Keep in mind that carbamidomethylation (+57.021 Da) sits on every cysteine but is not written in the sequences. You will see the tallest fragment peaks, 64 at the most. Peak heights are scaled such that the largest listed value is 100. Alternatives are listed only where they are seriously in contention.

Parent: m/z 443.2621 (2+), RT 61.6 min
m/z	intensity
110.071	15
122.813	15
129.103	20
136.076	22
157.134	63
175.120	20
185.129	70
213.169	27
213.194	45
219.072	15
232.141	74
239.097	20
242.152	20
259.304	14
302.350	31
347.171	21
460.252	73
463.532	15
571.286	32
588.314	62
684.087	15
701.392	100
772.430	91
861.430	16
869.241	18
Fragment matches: 157.13 = a2 | 175.12 = y1 | 185.13 = b2 | 232.14 = y2 | 242.15 = LQ internal | 347.17 = y3 | 460.25 = y4 | 571.29 = y5-NH3 | 588.31 = y5 | 701.39 = y6 | 772.43 = y7
Putative peptide: IALQLDGR (confident)
Modified residues: none; Elemental formula: C38H68N12O12; Theoretical neutral mass: 884.5080 Da; Precursor mass error: +1.9 ppm; Explained intensity: 68%; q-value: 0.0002; From protein: Protein ATP12, mitochondrial (ATP12, P22135)

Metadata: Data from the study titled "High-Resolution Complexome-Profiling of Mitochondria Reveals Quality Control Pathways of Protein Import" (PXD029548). Origin (species): Saccharomyces cerevisiae. Sample details: material: isolated mitochondria; extract: digitonin-solubilised protein complexes, blue native gel slice; fraction: gel slice 113. Digestion was done with trypsin. Instrument = Orbitrap Exploris 480.